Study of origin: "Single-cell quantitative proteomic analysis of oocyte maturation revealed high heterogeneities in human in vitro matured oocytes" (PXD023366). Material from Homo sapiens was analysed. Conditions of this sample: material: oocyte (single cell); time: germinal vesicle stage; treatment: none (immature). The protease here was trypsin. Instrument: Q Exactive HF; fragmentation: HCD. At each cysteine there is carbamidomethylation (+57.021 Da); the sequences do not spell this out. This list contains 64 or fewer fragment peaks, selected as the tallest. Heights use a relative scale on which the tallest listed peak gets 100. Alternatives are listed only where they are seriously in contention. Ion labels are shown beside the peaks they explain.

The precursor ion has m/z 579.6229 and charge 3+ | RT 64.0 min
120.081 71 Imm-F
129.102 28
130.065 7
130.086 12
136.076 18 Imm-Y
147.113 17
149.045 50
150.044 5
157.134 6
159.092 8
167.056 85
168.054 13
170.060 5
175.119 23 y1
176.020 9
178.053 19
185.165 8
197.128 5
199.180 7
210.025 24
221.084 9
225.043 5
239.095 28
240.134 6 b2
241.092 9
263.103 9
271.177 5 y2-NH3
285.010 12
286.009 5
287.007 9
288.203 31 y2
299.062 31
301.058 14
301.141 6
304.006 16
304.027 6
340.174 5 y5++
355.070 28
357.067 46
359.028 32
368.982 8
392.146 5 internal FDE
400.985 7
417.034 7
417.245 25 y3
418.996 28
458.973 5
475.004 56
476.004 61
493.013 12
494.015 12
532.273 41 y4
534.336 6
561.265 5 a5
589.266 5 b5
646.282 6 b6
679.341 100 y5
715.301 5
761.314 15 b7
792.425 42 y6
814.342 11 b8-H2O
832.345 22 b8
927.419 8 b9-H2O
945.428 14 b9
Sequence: [-17.0265]-QKEGYGDALLFDELR, 99%
PTMs: cyclisation to pyroglutamate on the N-terminus
Elemental formula: C78H117N19O26
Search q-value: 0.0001